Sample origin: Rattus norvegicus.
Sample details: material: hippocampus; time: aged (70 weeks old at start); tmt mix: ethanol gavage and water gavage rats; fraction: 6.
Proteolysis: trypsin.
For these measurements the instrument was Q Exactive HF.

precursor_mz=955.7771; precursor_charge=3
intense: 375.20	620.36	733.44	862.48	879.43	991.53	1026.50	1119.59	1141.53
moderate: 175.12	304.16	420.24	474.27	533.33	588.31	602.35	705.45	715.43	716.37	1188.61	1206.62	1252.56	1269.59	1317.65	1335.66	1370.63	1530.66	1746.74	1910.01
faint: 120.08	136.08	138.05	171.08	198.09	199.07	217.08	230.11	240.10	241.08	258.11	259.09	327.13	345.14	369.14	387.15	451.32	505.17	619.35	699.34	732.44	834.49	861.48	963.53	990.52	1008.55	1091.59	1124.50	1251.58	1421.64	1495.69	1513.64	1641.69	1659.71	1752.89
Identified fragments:
mz,ion
175.12,y(1) +R
304.16,y(2) +E
375.20,y(3) +A
474.27,y(4) +V
588.31,y(5) +N
716.37,y(6) +Q
879.43,y(7) +Y
1026.50,y(8) +F
1141.53,y(9) +D
1269.59,y(10) +Q
1370.63,y(11) +T
1530.66,y(12) +C[Carbamidomethyl]
1659.71,y(13) +E
1746.74,y(14) +S
420.24,b(1) +[TMTpro]-D
533.33,b(2) +L
620.36,b(3) +S
733.44,b(4) +I
862.48,b(5) +E
991.53,b(6) +E
1119.59,b(7) +Q
1206.62,b(8) +S
1335.66,b(9) +E
1495.69,b(10) +C[Carbamidomethyl]
699.34,y(6)-NH3
1124.50,y(9)-NH3
1251.58,y(10)-H2O
1252.56,y(10)-NH3
1513.64,y(12)-NH3
1641.69,y(13)-H2O
602.35,b(3)-H2O
715.43,b(4)-H2O
1188.61,b(8)-H2O
1317.65,b(9)-H2O
705.45,a(4)
834.49,a(5)
963.53,a(6)
1091.59,a(7)
199.07,internal SE-H2O
217.08,internal SE
230.11,internal TQ
240.10,internal EQ-H2O
241.08,internal EE-H2O
258.11,internal EQ
259.09,internal EE
327.13,internal EQS-H2O
345.14,internal EQS
369.14,internal EEQ-H2O
387.15,internal EEQ
505.17,internal QSEC[Carbamidomethyl]
120.08,immonium F
136.08,immonium Y
Rank 1: [TMTpro]-DLSIEEQSEC[Carbamidomethyl]TQDFYQNVAER, high
Mods: a TMTpro tag on the N-terminus and carbamidomethylation on C10
Elemental formula: C114[13C]7H186N30[15N]2O46S
Theoretical neutral mass: 2864.3095 Da
Bonds covered: 20 of 20
From protein: RAB guanine nucleotide exchange factor 1 (Rabgef1, A0A8I6ABA8)
Location: 196-216